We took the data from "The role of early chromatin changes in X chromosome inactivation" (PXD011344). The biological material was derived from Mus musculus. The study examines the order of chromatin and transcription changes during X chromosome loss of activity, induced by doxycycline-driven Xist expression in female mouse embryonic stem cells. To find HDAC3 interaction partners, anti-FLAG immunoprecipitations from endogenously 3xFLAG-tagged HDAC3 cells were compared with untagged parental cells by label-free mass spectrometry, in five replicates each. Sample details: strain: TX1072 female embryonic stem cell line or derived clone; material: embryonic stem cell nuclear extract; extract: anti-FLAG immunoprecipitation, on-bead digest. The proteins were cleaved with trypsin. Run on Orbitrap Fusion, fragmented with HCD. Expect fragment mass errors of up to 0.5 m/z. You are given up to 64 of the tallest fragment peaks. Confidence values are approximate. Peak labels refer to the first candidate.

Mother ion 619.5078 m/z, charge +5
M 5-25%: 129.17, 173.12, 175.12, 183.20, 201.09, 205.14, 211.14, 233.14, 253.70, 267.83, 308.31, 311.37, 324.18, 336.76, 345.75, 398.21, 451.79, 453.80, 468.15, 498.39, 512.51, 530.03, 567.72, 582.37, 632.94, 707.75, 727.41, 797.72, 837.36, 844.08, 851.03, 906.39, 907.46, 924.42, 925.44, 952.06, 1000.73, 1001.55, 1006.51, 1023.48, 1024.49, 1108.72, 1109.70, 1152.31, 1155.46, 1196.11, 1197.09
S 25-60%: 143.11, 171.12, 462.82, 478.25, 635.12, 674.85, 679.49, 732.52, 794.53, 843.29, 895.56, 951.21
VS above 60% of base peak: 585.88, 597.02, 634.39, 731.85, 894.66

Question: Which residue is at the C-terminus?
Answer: The residue is arginine (R).

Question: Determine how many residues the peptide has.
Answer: Residue count: 28.

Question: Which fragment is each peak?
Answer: y16^3+ at 597.02, b20^3+ at 731.85, y16^2+ at 894.66, y17^3+ at 634.39, a2 at 143.11, y23^3+ at 843.29, y17^2+ at 951.21, b2 at 171.12, y14^2+ at 794.53, y4 at 478.25, y1 at 175.12, y15^2+ at 851.03, y6^2+ at 336.76, y5^2+ at 308.31, y15^3+ at 567.72, y22^3+ at 797.72, y3^2+ at 211.14, y14^3+ at 530.03, y8^2+ at 451.79, y18^2+ at 1000.73, y21^2+ at 1152.31, y20^2+ at 1108.72

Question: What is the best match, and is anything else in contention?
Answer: {"VAPLWHSSSEVLSLADRTLETEGHGMDR": "99%"}